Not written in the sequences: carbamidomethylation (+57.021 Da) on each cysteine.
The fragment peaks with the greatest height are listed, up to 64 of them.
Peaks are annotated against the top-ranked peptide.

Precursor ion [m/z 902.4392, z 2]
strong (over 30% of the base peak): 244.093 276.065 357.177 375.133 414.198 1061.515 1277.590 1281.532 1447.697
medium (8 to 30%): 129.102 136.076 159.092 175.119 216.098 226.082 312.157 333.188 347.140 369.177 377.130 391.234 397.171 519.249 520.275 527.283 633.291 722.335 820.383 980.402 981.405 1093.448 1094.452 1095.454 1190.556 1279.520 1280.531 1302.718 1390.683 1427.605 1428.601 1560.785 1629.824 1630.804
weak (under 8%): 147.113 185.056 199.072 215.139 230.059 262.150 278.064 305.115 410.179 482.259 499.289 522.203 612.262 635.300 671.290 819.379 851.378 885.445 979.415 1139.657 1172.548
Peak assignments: 147.113 [y1 +K], 391.234 [y3 +PF], 520.275 [y4 +E], 635.300 [y5 +D], 722.335 [y6 +S], 851.378 [y7 +E], 1061.515 [y9 +PL], 1190.556 [y10 +E], 1277.590 [y11 +S], 1390.683 [y12 +L], 1447.697 [y13 +G], 1560.785 [y14 +I], 244.093 [b2 +NE], 357.177 [b3 +I], 414.198 [b4 +G], 527.283 [b5 +L], 129.102 [y1-H2O], 1172.548 [y10-H2O], 226.082 [b2-H2O], 397.171 [b4-NH3], 216.098 [a2], 499.289 [a5], 671.290 [PLESDE internal]
Plausible peptides:
1) NEIGLSEPLESDEPFK [99%]
Formula: C79H122N18O30
Calculated mass: 1802.8574 Da
Error: +3.6 ppm
Bonds covered: 12 of 15
Source protein: Titin (PSYICH_LOCUS13790, A0A9P0D7V0)
Protein's organism: Psylliodes chrysocephalus
Order not shown by the fragments: N1-E2, P8-L9, P14-F15
Likely interfering peptide: CDVFWNCWNGEASR, 2+, precursor 900.86. Ions: 175.119 [y1], 262.150 [y2], 276.065 [b2], 333.188 [y3], 375.133 [b3], 519.249 [y5], 522.203 [b4], 633.291 [y6], 819.379 [y7], 1093.448 [y9], 1279.520 [y10]

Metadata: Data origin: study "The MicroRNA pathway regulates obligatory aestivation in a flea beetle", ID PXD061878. Sample source (organism): Psylliodes chrysocephalus. Experimental condition: material: whole body, adult females (pool of 4). Proteins were proteolysed with trypsin. Instrument: Q Exactive; fragmentation: HCD.